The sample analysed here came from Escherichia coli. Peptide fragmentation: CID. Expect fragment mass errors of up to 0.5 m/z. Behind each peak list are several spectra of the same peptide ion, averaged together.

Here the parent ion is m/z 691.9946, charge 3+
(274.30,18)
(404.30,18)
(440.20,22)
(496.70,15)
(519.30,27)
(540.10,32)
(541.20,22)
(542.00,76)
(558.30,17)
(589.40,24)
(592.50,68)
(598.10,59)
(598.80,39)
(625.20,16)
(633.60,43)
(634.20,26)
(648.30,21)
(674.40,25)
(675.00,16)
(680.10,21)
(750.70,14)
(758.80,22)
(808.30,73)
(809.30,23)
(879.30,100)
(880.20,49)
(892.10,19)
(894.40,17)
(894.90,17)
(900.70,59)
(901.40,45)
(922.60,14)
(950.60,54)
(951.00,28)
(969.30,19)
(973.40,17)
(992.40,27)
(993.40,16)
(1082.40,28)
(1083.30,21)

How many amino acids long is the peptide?
Residues: 18.

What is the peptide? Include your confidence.
EQGNESPLNIIAC[Carbamidomethyl]ENMVR - 99%

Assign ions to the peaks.
879.30 = y7, 542.00 = b10^2, 808.30 = y6, 598.10 = b11^2, 900.70 = b16^2, 950.60 = b17^2, 880.20 = y7+i, 633.60 = b12^2, 540.10 = b5-18, 1082.40 = b10, 992.40 = y8, 519.30 = y4, 589.40 = b11-18^2, 809.30 = y6+i, 758.80 = y13^2, 440.20 = y7^2, 1083.30 = b10+i, 648.30 = y5, 969.30 = b9, 973.40 = y17^2, 558.30 = b5, 993.40 = y8+i, 496.70 = y8^2

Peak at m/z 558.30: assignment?
Peak at m/z 558.30, assigned b5: the first 5 residues (EQGNE), charge 1+.

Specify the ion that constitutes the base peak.
The signal at m/z 879.30 is annotated y7: the last 7 residues (ACENMVR), charge 1+.

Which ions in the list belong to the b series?
b5, b9, b10, b11, b12, b16 and b17.

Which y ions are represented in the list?
y4, y5, y6, y7, y8, y13 and y17.